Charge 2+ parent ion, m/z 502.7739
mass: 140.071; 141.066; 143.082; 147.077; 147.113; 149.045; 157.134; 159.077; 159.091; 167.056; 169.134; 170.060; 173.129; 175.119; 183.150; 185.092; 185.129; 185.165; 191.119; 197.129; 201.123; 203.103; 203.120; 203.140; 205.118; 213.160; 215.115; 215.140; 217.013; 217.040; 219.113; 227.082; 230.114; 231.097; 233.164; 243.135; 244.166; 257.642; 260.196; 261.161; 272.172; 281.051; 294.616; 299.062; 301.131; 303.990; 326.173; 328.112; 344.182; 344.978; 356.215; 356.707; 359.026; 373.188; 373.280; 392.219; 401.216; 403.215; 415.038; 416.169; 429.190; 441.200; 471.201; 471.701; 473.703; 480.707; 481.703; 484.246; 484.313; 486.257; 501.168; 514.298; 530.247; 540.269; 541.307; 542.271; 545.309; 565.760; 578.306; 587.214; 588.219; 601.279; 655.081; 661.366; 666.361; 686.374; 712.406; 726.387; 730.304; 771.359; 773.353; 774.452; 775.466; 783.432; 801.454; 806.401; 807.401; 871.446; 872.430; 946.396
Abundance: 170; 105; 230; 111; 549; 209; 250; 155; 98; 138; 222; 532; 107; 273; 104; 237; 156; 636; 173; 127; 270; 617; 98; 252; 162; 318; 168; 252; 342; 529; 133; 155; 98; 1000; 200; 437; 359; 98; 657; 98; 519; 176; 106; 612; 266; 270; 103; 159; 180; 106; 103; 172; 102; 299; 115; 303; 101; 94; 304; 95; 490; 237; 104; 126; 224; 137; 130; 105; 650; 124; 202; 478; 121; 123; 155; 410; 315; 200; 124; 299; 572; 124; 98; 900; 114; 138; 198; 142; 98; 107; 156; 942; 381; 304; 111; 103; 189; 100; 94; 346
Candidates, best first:
* TELFLEPR: 0.99
PTMs: none; Explained intensity: 20%; Backbone bonds with an ion: 6 of 7; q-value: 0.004; Protein match: CCDC117 protein (CCDC117, A7Z058); Precursor neutral mass: 1003.533 Da
Assignments:
- y1, 175.119
- y2, 272.172
- y3, 401.216
- y4, 514.298
- y5, 661.366
- y6, 774.452
- b2, 231.097
- b3, 344.182
- b3-H2O, 326.173
- a2, 203.103

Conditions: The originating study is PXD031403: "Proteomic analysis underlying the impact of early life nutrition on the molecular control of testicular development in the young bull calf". Origin (species): Bos taurus. Sample details: material: testes parenchyma. Protease used: trypsin. Mass spectrometer: Q Exactive. Fragmentation method: HCD.